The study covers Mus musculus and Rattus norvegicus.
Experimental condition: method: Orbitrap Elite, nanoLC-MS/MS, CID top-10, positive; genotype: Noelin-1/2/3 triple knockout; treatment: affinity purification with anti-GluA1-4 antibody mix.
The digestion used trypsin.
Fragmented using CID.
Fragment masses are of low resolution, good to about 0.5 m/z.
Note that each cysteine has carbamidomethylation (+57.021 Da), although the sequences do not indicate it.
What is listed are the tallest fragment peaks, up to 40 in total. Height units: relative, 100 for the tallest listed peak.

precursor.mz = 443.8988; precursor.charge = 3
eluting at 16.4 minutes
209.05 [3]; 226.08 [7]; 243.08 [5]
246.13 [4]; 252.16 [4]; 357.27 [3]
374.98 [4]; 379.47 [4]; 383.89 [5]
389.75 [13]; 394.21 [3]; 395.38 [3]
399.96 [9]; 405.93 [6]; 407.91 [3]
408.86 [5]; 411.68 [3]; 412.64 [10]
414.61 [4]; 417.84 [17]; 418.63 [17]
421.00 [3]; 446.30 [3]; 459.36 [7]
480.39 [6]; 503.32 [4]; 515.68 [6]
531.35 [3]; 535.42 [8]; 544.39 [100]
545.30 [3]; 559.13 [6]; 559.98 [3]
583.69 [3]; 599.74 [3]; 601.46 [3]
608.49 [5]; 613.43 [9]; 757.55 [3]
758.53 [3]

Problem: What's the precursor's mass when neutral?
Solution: (m/z − 1.00728) × 3 = 1328.675 Da.

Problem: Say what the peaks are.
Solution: y(4) 503.32, y(7)++ 459.36, y(9)++ 544.39, y(10)++ 608.49, b(2) 243.08, y(10)-H2O+++ 399.96, b(2)-NH3 226.08

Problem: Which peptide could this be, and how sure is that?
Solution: NQGLREEAERK
P(correct): 0.99

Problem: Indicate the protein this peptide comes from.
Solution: Huntingtin-interacting protein 1-related protein (Hip1r, Q9JKY5, Mus musculus), residues 429 to 439; number of other genes with the same peptide: 2.